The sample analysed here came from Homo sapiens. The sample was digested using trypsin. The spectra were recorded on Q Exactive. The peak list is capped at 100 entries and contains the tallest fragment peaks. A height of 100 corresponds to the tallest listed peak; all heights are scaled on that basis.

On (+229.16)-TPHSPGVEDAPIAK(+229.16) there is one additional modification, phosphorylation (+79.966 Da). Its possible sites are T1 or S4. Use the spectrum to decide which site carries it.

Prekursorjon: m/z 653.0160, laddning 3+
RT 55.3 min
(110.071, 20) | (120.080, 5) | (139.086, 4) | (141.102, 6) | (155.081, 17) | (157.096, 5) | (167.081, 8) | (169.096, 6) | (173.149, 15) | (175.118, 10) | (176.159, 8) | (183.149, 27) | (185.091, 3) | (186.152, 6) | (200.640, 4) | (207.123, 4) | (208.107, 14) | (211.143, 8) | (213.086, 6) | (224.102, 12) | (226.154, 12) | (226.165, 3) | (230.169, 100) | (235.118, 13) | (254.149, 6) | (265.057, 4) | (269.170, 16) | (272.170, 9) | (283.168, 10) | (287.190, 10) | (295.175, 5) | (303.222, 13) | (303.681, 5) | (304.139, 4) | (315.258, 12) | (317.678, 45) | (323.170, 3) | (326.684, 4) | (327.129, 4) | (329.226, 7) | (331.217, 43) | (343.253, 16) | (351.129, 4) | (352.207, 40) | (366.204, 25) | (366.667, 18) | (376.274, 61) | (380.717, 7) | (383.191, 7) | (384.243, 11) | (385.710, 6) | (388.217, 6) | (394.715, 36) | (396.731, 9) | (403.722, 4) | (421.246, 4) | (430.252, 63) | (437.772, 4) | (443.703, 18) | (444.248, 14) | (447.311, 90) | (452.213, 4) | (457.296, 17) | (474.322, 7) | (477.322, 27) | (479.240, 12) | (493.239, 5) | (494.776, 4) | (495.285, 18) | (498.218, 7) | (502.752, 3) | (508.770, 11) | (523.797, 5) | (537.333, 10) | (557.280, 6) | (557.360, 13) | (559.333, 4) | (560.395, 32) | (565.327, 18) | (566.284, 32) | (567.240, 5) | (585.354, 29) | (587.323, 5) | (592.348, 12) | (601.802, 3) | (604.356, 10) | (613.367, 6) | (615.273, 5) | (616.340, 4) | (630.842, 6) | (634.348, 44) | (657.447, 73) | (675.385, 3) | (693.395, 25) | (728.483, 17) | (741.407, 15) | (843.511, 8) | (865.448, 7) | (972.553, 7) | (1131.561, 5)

site: S4 | peptide: (+229.16)-TPHS(+79.97)PGVEDAPIAK(+229.16). For b3++ at 283.168, b1+ at 331.217 and b3+ at 565.327, S4 gives a match and placement on T1 gives none.

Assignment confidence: 0.99
Peaks accounted for: y1+ at 376.27; y2+ at 447.31; y3+ at 560.40; y4+ at 657.45; y4++ at 329.23; y5+ at 728.48; y6+ at 843.51; y7+ at 972.55; b1+ at 331.22; b3+ at 565.33; b3++ at 283.17; b4++ at 366.67; b6++ at 443.70; b7++ at 493.24; b9++ at 615.27; b4-H3PO4+ at 634.35; b4-H3PO4++ at 317.68; b5-H3PO4++ at 366.20; b6-H3PO4++ at 394.72; b7-H3PO4++ at 444.25; b8-H3PO4++ at 508.77; b9-H3PO4+ at 1131.56; b9-H3PO4++ at 566.28; b10-H3PO4++ at 601.80; a1+ at 303.22; a3+ at 537.33; AP-CO internal at 141.10; PG internal at 155.08; GV internal at 157.10; AP internal at 169.10; PI-CO internal at 183.15; PH-CO internal at 207.12; PI internal at 211.14; PH internal at 235.12; PGV internal at 254.15; S(+79.97)P internal at 265.06; PGVE internal at 383.19; PGVED internal at 498.22; imm(H) at 110.07; tag ion at 230.17